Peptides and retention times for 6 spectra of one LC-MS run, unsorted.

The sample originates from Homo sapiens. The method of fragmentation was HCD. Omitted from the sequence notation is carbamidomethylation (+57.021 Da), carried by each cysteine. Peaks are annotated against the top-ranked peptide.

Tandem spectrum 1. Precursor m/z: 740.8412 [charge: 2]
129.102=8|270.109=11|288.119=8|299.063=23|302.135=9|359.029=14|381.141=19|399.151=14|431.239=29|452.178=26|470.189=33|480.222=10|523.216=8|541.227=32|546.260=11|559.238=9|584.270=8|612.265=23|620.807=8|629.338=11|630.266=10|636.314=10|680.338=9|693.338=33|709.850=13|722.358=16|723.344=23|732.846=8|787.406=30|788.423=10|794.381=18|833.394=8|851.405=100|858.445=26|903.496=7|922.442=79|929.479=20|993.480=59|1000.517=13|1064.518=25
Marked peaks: 270.109 = b3-H2O, 288.119 = b3, 302.135 = int TEA, 399.151 = b4-H2O, 470.189 = b5-H2O, 480.222 = y4, 541.227 = b6-H2O, 559.238 = b6, 612.265 = b7-H2O, 629.338 = y7-CH4SO, 630.266 = b7, 636.314 = y6, 693.338 = y7, 787.406 = y9-CH4SO, 794.381 = y8, 833.394 = y9-H2O, 851.405 = y9, 858.445 = y10-CH4SO, 922.442 = y10, 929.479 = y11-CH4SO, 993.480 = y11, 1000.517 = y12-CH4SO, 1064.518 = y12
Proposed peptide: EGTEAAAGTGGVM(ox)TGR
ID confidence: high
RT (min): 21.2

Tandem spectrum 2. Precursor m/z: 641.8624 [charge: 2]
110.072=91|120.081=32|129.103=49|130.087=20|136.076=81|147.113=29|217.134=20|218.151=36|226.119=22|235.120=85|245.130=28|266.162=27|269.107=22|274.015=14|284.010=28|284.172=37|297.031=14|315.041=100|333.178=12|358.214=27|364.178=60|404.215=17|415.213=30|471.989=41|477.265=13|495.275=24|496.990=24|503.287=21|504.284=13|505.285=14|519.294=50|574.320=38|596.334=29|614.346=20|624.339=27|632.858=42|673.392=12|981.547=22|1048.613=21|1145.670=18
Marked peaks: 110.072 = imm H, 120.081 = imm F, 129.103 = y1-H2O, 130.087 = y1-NH3, 147.113 = y1, 217.134 = int PF-CO, 235.120 = b2, 245.130 = int PF, 266.162 = y2-H2O, 269.107 = int MH, 284.172 = y2, 358.214 = int PFL, 364.178 = b3-H2O, 415.213 = y3, 477.265 = b4-H2O, 495.275 = b4, 505.285 = int PFLF, 624.339 = b5-H2O, 632.858 = parent-H2O++, 981.547 = b8-H2O, 1048.613 = y8, 1145.670 = y9
Proposed peptide: HPFLFLIMHK
ID confidence: high
RT (min): 51.0

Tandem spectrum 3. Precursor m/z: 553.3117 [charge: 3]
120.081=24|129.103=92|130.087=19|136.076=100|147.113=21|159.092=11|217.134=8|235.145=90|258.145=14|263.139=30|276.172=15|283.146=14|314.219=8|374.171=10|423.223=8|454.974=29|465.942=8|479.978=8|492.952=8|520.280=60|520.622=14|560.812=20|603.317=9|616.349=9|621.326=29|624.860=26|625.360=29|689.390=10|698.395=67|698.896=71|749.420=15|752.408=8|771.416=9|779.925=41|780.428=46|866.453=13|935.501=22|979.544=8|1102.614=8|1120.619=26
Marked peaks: 120.081 = imm F, 129.103 = y1-H2O, 130.087 = y1-NH3, 136.076 = imm Y, 147.113 = y1, 159.092 = imm W, 235.145 = a2, 258.145 = y2-H2O, 263.139 = b2, 276.172 = int FK, 314.219 = int KGK, 374.171 = int PFE, 423.223 = y3, 520.280 = y4, 560.812 = y9++, 603.317 = y5-H2O, 616.349 = y10-NH3++, 621.326 = y5, 624.860 = y10++, 625.360 = y10++ isotope, 689.390 = y11-H2O++, 698.395 = y11++, 698.896 = y11++ isotope, 749.420 = y6, 771.416 = y12-NH3++, 779.925 = y12++, 780.428 = y12++ isotope, 935.501 = y7, 1102.614 = y9-H2O, 1120.619 = y9
Proposed peptide: VYFKGKWKTPFEK
ID confidence: high
RT (min): 49.9

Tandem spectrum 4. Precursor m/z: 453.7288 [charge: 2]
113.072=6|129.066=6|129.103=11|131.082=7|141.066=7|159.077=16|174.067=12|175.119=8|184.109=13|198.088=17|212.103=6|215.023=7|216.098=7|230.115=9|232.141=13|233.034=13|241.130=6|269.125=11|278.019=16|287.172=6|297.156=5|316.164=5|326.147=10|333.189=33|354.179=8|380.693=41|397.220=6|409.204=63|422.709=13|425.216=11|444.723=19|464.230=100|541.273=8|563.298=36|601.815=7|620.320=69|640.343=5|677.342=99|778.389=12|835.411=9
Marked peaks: 129.066 = b2, 131.082 = int GT-CO, 141.066 = int GT-H2O, 159.077 = int GT, 175.119 = y1, 198.088 = int GTG-H2O, 212.103 = b3-H2O, 216.098 = int GTG, 230.115 = b3, 232.141 = y2, 269.125 = b4-H2O, 316.164 = y3-NH3, 326.147 = b5-H2O, 333.189 = y3, 380.693 = y8-H2O++, 409.204 = y9-H2O++, 425.216 = b6-H2O, 444.723 = parent-H2O++, 464.230 = y4, 563.298 = y5, 620.320 = y6, 677.342 = y7, 778.389 = y8, 835.411 = y9
Proposed peptide: AGTGGVMTGR
ID confidence: high
RT (min): 21.8

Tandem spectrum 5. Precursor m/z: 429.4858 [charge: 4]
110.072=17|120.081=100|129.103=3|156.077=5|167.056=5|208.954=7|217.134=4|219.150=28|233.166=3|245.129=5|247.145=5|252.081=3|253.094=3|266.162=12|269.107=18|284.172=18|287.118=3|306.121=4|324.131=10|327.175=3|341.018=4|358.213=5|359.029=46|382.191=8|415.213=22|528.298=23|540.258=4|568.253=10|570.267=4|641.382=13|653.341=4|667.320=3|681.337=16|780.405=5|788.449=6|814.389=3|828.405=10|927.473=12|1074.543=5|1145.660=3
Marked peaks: 110.072 = imm H, 120.081 = imm F, 129.103 = y1-H2O, 217.134 = int PF-CO, 219.150 = a2, 245.129 = int PF, 247.145 = b2, 253.094 = int DH, 266.162 = y2-H2O, 269.107 = int MH, 284.172 = y2, 324.131 = int ADH, 358.213 = int PFL, 382.191 = int HPF, 415.213 = y3, 528.298 = y4, 570.267 = b5, 641.382 = y5, 667.320 = b6, 788.449 = y6, 814.389 = b7, 927.473 = b8, 1074.543 = b9, 1145.660 = y9
Proposed peptide: FVADHPFLFLIMHK
ID confidence: high
RT (min): 60.1

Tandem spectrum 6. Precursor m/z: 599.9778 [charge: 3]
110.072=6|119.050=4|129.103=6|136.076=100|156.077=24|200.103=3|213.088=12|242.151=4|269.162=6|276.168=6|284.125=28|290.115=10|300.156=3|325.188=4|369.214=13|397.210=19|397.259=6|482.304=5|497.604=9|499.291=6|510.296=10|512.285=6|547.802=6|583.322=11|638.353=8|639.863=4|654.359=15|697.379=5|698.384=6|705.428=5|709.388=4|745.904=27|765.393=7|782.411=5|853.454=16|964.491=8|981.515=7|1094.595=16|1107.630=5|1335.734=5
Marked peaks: 110.072 = imm H, 136.076 = imm Y, 156.077 = y1, 200.103 = int QA, 213.088 = int PD, 242.151 = int LQ, 269.162 = y2, 284.125 = int PDA, 290.115 = b3-H2O, 300.156 = int DAI, 397.210 = int PDAI, 397.259 = y3, 497.604 = y14+++, 510.296 = int PDAIL, 512.285 = y4, 547.802 = y10++, 583.322 = y5, 638.353 = int PDAILQ, 639.863 = y12++, 654.359 = y6, 697.379 = y13++, 745.904 = y14++, 765.393 = b15++, 782.411 = y7, 853.454 = y8, 964.491 = y9-NH3, 981.515 = y9, 1094.595 = y10
Proposed peptide: GSYPDAILQAQAADKIH
ID confidence: high
RT (min): 40.8